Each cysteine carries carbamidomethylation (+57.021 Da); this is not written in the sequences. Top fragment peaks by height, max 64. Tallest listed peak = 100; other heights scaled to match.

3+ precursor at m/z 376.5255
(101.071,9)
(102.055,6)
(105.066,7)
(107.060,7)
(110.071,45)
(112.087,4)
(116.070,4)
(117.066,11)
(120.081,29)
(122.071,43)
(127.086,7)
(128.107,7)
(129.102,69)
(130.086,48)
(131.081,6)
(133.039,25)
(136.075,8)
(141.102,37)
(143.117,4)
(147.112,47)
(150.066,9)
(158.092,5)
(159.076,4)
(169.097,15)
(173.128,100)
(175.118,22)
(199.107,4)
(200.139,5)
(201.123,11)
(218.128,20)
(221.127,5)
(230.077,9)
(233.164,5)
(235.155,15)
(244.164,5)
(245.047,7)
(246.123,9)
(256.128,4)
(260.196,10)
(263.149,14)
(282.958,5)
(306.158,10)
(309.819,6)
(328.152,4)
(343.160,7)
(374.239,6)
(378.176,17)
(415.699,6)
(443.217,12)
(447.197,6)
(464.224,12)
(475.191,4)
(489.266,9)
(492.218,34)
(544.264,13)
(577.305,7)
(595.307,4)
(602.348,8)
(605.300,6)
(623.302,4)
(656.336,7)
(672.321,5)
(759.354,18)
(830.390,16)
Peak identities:
175.118	y1+ +R
306.158	y2+ +M
443.217	y3+ +H
544.264	y4+ +T
672.321	y5+ +Q
759.354	y6+ +S
830.390	y7+ +A
415.699	y7++
464.224	y8++ +P
309.819	y8+++
201.123	b2+ +SL
158.092	y1-NH3+
328.152	y5-NH3++
173.128	a2+
256.128	internal PAS
101.071	immonium Q
110.071	immonium H
112.087	immonium R-NH3
Hits: {"SLPASQTHMR": 0.99}
Mods: none
Chemical formula: C46H78N16O15S
Calculated mass: 1126.5553 Da
Error: -0.6 ppm
Share of listed intensity explained: 32%
Bond coverage: 8 of 9
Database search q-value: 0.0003
Neutral mass: 1126.555 Da
Specificity: one end was not made by the enzyme

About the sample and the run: The material is from Rattus norvegicus. Experimental condition: method: nanoLC-MS/MS, data-dependent acquisition, label-free. The digest was prepared with trypsin.